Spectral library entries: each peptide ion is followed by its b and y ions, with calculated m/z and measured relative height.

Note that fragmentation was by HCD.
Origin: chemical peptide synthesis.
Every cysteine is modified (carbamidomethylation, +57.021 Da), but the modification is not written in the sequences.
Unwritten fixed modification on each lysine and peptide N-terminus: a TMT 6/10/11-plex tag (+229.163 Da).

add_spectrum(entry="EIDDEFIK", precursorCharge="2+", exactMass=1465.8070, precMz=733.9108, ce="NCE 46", peak_list={359.213: (100, "b1"), 376.276: (54, "y1"), 472.297: (19, "b2"), 489.360: (18, "y2"), 587.324: (42, "b3"), 636.428: (9, "y3"), 702.351: (96, "b4"), 765.471: (6, "y4"), 831.393: (38, "b5"), 880.498: (3, "y5"), 978.462: (9, "b6")})

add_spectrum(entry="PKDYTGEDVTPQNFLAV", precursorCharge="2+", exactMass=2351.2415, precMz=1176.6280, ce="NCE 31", peak_list={682.859: (49, "b8 2+"), 732.393: (39, "b9 2+"), 782.917: (100, "b10 2+"), 788.430: (38, "y7"), 799.508: (39, "b3"), 831.443: (13, "b11 2+"), 895.472: (31, "b12 2+"), 952.494: (77, "b13 2+"), 962.571: (8, "b4"), 1026.028: (98, "b14 2+"), 1063.619: (11, "b5"), 1082.570: (39, "b15 2+"), 1118.089: (18, "b16 2+"), 1249.683: (13, "b7"), 1364.710: (38, "b8"), 1463.778: (39, "b9"), 1564.826: (69, "b10")})

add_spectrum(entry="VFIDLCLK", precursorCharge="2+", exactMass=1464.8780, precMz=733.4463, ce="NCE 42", peak_list={329.239: (100, "b1"), 376.276: (98, "y1"), 476.307: (93, "b2"), 489.360: (35, "y2"), 589.391: (24, "b3"), 649.390: (39, "y3"), 704.418: (95, "b4"), 762.474: (75, "y4"), 817.502: (11, "b5"), 877.501: (50, "y5"), 977.533: (6, "b6"), 990.586: (12, "y6"), 1137.654: (17, "y7")})

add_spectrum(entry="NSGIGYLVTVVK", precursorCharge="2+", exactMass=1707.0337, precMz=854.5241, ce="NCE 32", peak_list={344.213: (35, "b1"), 376.276: (100, "y1"), 431.245: (20, "b2"), 475.344: (56, "y2"), 488.267: (30, "b3"), 574.413: (23, "y3"), 601.351: (47, "b4"), 658.372: (30, "b5"), 675.460: (57, "y4"), 774.529: (33, "y5"), 821.435: (47, "b6"), 887.613: (28, "y6"), 934.520: (50, "b7"), 1033.588: (47, "b8"), 1050.676: (12, "y7"), 1107.698: (43, "y8"), 1134.636: (25, "b9"), 1220.782: (5, "y9"), 1233.704: (19, "b10"), 1277.803: (11, "y10"), 1332.772: (23, "b11"), 1364.835: (13, "y11")})

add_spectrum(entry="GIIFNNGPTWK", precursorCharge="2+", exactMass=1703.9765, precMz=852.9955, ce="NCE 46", peak_list={287.192: (100, "b1"), 376.276: (36, "y1"), 400.276: (94, "b2"), 513.360: (42, "b3"), 562.355: (18, "y2"), 660.428: (11, "b4"), 663.403: (3, "y3"), 760.456: (6, "y4"), 774.471: (12, "b5"), 817.477: (7, "y5"), 888.514: (5, "b6"), 931.520: (2, "y6"), 945.536: (3, "b7")})

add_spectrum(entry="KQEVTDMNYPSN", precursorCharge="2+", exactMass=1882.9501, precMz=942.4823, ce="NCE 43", peak_list={133.061: (4, "y1"), 220.093: (18, "y2"), 317.146: (19, "y3"), 480.209: (2, "y4"), 580.340: (100, "b6 2+"), 587.428: (15, "b1"), 645.860: (7, "b7 2+"), 702.881: (12, "b8 2+"), 715.487: (7, "b2"), 844.529: (14, "b3"), 943.598: (4, "b4"), 1044.645: (2, "b5"), 1159.672: (15, "b6"), 1290.713: (2, "b7"), 1404.756: (4, "b8")})

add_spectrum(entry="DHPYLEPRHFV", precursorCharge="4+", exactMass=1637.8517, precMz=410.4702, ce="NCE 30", peak_list={118.086: (7, "y1"), 241.632: (17, "b2 2+"), 265.155: (15, "y2"), 290.158: (5, "b3 2+"), 328.187: (64, "y5 2+"), 345.197: (50, "b1"), 371.690: (31, "b4 2+"), 386.542: (33, "y9 3+"), 392.709: (1, "y6 2+"), 402.214: (2, "y3"), 413.222: (11, "b8 3+"), 428.232: (16, "b5 2+"), 449.251: (8, "y7 2+"), 458.909: (27, "b9 3+"), 482.256: (100, "b2"), 492.753: (18, "b6 2+"), 507.932: (4, "b10 3+"), 530.782: (17, "y8 2+"), 558.315: (2, "y4"), 579.309: (8, "b3"), 619.330: (14, "b8 2+"), 655.367: (17, "y5"), 687.859: (9, "b9 2+"), 742.372: (3, "b4"), 784.410: (5, "y6"), 897.494: (6, "y7"), 984.499: (2, "b6"), 1060.557: (3, "y8")})

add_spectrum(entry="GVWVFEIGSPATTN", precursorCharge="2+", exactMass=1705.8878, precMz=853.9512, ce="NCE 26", peak_list={133.061: (9, "y1"), 234.108: (23, "y2"), 335.156: (17, "y3"), 386.260: (5, "b2"), 406.193: (1, "y4"), 503.246: (100, "y5"), 572.339: (6, "b3"), 590.278: (9, "y6"), 647.299: (14, "y7"), 671.408: (21, "b4"), 760.384: (9, "y8"), 818.476: (17, "b5"), 889.426: (2, "y9"), 947.519: (42, "b6"), 1036.495: (2, "y10"), 1060.603: (45, "b7"), 1117.624: (20, "b8"), 1204.656: (74, "b9"), 1372.746: (11, "b11"), 1473.794: (4, "b12")})

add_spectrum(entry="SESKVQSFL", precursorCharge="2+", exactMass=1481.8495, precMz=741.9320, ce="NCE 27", peak_list={279.170: (4, "y2"), 317.202: (10, "b1"), 366.202: (2, "y3"), 445.771: (16, "b4 2+"), 446.245: (21, "b2"), 494.261: (3, "y4"), 495.305: (26, "b5 2+"), 533.277: (3, "b3"), 559.335: (67, "b6 2+"), 593.329: (1, "y5"), 602.851: (72, "b7 2+"), 676.385: (100, "b8 2+"), 890.535: (2, "b4"), 950.587: (2, "y6"), 989.603: (4, "b5"), 1037.619: (7, "y7"), 1166.662: (3, "y8")})

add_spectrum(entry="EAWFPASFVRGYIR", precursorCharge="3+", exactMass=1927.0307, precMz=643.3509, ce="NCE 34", peak_list={175.119: (100, "y1"), 288.203: (5, "y2"), 359.213: (36, "b1"), 430.250: (29, "b2"), 451.266: (3, "y3"), 455.767: (4, "y7 2+"), 499.283: (4, "y8 2+"), 508.288: (24, "y4"), 583.327: (27, "y10 2+"), 616.329: (70, "b3"), 656.862: (20, "y11 2+"), 664.389: (3, "y5"), 710.882: (11, "b10 2+"), 749.901: (17, "y12 2+"), 763.398: (70, "b4"), 785.420: (40, "y13 2+"), 820.925: (23, "b12 2+"), 877.467: (39, "b13 2+"), 931.488: (4, "b6"), 1018.520: (4, "b7"), 1165.648: (3, "y10")})

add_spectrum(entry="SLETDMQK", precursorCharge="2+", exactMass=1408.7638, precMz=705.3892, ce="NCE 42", peak_list={317.202: (100, "b1"), 376.276: (66, "y1"), 430.286: (44, "b2"), 504.334: (27, "y2"), 559.329: (53, "b3"), 635.375: (56, "y3"), 660.377: (12, "b4"), 750.402: (11, "y4"), 775.404: (97, "b5"), 851.449: (14, "y5"), 906.444: (13, "b6"), 980.492: (6, "y6"), 1034.503: (8, "b7"), 1093.576: (4, "y7")})